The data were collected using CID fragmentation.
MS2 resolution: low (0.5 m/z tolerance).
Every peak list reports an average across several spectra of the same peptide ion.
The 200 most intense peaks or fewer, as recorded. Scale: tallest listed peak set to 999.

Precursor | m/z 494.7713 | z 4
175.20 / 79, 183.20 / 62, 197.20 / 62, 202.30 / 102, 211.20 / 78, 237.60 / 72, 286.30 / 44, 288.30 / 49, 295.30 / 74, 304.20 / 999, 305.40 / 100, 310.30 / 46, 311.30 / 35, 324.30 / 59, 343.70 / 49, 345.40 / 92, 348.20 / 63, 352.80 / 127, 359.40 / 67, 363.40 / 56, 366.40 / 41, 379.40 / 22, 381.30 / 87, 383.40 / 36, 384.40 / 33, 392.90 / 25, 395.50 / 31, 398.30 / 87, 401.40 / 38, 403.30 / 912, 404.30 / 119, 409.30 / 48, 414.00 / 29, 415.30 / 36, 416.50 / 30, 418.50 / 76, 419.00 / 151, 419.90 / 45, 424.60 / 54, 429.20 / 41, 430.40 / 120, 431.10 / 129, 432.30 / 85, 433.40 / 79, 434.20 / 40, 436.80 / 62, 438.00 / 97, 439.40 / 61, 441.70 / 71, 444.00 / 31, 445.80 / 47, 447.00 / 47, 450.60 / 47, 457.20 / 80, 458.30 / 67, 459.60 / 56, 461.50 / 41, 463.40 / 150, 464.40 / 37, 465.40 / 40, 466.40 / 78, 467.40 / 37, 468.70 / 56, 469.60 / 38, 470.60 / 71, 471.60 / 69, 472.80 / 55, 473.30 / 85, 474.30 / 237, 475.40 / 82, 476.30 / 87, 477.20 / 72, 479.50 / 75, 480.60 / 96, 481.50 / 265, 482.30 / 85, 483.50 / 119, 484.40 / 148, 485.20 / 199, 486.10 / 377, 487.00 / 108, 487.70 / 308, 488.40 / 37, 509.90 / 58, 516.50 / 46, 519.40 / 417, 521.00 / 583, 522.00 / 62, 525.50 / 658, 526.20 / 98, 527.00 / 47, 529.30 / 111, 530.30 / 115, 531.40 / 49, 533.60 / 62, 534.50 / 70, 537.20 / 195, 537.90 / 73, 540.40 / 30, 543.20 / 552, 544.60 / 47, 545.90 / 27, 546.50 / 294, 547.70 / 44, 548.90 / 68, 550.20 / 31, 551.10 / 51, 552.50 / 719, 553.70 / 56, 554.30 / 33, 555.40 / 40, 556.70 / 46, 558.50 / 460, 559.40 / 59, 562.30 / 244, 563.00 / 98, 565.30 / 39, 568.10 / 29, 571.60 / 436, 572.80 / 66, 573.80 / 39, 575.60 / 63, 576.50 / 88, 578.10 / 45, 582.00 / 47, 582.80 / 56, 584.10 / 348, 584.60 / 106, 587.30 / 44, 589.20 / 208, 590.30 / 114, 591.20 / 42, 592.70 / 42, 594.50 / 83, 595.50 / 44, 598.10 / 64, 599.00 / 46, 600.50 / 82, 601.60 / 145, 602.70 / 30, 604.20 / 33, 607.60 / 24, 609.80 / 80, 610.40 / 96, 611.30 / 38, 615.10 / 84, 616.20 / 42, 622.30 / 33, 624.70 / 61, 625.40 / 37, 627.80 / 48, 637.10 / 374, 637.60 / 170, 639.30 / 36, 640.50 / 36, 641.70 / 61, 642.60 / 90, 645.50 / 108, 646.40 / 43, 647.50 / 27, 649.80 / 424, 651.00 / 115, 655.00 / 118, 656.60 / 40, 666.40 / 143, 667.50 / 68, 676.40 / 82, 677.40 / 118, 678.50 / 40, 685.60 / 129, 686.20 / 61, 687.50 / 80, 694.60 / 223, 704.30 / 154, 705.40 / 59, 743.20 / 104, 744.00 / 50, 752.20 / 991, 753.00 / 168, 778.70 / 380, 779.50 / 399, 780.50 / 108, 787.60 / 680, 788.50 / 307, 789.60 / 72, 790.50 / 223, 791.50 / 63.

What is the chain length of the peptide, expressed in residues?
Residues: 17.

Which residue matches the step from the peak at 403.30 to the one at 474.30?
Subtraction gives 71.00, which matches the residue mass of alanine (A) (71.04).

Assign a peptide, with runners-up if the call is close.
#1 KLIGYRPLVTMDDAVER 0.99

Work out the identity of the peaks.
304.20 (y2) | 403.30 (y3) | 474.30 (y4) | 589.20 (y5) | 704.30 (y6) | 521.00 (b9++) | 571.60 (b10++) | 637.10 (b11++) | 694.60 (b12++) | 752.20 (b13++) | 787.60 (b14++) | 525.50 (b14+++) | 404.30 (y3 M+1) | 475.40 (y4 M+1) | 705.40 (y6 M+1)

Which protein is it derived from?
Sterol-4-alpha-carboxylate 3-dehydrogenase, decarboxylating (Nsdhl, Q5PPL3), residues 334 to 350.

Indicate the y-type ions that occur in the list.
y2, y3, y4, y5 and y6.